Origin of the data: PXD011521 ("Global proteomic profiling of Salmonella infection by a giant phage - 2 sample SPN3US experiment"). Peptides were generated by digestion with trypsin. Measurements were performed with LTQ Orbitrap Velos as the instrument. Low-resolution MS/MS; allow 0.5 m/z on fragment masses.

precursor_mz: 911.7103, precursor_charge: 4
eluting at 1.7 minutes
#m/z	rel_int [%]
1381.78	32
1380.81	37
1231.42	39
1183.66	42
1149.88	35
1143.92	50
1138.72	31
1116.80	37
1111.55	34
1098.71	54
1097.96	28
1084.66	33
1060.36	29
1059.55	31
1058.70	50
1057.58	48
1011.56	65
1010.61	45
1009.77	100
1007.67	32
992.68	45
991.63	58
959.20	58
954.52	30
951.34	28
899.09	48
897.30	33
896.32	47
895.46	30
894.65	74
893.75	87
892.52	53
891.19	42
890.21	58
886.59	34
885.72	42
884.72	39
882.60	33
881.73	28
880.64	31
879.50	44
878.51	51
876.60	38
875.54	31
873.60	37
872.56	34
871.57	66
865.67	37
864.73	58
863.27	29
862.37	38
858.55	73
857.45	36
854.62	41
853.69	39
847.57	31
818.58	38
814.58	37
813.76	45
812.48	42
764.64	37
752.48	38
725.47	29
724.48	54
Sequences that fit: {"ITTDNAQINLVTQDVTSNDLVTLYGTTFNSSGLK": "probable"}
Calculated mass: 3642.8265 Da
Precursor mass error: -3.9 ppm
Intensity explained: 17%
Measured neutral mass: 3642.812 Da
Order not fixed by the main ion series: I1-I8, N9-L10, T12-Q13, D14-V15, S17-Y24, F28-K34
Peak identities: 752.48 y7+ | 954.52 y9+ | 1011.56 y10+ | 959.20 y18++ | 1009.77 y19++ | 1116.80 y21++ | 1231.42 y23++ | 857.45 b8+ | 1084.66 b10+ | 1183.66 b11+